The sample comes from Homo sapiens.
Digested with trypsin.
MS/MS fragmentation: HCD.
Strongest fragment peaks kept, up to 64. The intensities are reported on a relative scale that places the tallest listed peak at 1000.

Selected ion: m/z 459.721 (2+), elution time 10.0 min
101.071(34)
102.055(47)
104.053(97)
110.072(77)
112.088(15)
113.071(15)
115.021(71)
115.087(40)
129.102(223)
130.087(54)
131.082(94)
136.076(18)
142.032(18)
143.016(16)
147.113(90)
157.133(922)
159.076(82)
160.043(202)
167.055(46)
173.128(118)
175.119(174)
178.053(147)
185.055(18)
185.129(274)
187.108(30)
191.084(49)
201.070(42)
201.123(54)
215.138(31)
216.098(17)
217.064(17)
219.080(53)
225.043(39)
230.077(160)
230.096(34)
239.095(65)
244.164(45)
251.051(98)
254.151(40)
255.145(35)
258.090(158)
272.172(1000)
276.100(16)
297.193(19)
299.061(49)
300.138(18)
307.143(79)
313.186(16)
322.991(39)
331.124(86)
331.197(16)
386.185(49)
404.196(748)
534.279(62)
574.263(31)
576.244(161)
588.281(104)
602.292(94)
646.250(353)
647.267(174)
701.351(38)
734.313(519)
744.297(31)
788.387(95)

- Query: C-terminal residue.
  Lysine (K).

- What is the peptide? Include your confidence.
  ALSAGDPC[Carbamidomethyl]K (99%)

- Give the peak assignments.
  y(1)-H2O+: 129.102
y(1)-NH3+: 130.087
y(1)+: 147.113
a(2)+: 157.133
b(2)+: 185.129
int. SAG: 216.098
a(3)+: 244.164
b(3)-H2O+: 254.151
y(2)+: 307.143
int. SAGD: 331.124
y(3)-H2O+: 386.185
y(3)+: 404.196
y(5)+: 576.244
y(7)+: 734.313

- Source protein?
  EF-hand calcium-binding domain-containing protein 6 (EFCAB6, Q5THR3), residues 305 to 313.

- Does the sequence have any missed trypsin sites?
  None were missed.

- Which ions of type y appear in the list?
  y1, y2, y3, y5 and y7.